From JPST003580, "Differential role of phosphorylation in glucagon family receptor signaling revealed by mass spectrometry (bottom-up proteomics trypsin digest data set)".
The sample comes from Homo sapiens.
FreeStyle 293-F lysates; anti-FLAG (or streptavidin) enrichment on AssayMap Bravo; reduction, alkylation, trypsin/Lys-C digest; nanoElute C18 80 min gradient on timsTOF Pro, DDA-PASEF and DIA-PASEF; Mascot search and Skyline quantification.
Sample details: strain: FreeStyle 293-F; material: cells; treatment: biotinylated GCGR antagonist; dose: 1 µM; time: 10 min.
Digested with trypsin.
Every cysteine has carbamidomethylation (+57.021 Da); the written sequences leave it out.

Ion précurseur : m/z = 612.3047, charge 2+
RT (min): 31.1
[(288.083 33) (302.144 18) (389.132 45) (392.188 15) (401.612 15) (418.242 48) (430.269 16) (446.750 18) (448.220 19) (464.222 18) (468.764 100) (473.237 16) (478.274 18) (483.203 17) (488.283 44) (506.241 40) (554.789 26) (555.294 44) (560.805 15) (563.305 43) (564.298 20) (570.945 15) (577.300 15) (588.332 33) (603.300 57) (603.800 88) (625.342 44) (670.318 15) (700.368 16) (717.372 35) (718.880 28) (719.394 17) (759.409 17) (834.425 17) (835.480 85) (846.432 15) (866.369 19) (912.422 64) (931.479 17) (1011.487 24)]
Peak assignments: 288.083: b3+; 389.132: b4+; 418.242: y7++; 468.764: y8++; 488.283: y4+; 554.789: y10++; 603.300: precursor-H2O++; 625.342: y5+; 835.480: y7+
Matches:
#1 DGDTPLHEALR, 0.99
PTMs: none
Monoisotopic mass: 1222.5942 Da
Precursor mass error: +0.5 ppm
Source protein: E3 ubiquitin-protein ligase MIB1 (MIB1, Q86YT6)
Protein's organism: Homo sapiens
Neutral mass: 1222.595 Da